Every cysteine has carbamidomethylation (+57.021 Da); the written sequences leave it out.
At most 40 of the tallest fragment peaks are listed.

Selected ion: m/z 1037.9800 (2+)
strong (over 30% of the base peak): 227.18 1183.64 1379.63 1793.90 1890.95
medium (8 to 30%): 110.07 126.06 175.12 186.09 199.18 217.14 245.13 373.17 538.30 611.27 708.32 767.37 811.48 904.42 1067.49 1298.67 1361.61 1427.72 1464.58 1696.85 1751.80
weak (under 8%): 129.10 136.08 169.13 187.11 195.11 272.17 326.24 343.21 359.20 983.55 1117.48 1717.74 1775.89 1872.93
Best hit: MLIGPVSEMNQQNCNPSR [0.90]
Modified residues: only the fixed ones
Chemical formula: C83H139N27O29S3
Theoretical neutral mass: 2073.9394 Da
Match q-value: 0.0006
Identified fragments: y1 = 175.12 | a2 = 217.14 | b2 = 245.13 | y3 = 359.20 | y9 = 1117.48 | y15 = 1717.74

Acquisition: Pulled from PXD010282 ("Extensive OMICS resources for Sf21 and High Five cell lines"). Species listed for the study: Spodoptera frugiperda and Trichoplusia ni. Digestion of the proteins employed trypsin. Multiply charged fragments may be listed at their singly charged m/z, since the data were charge-deconvoluted.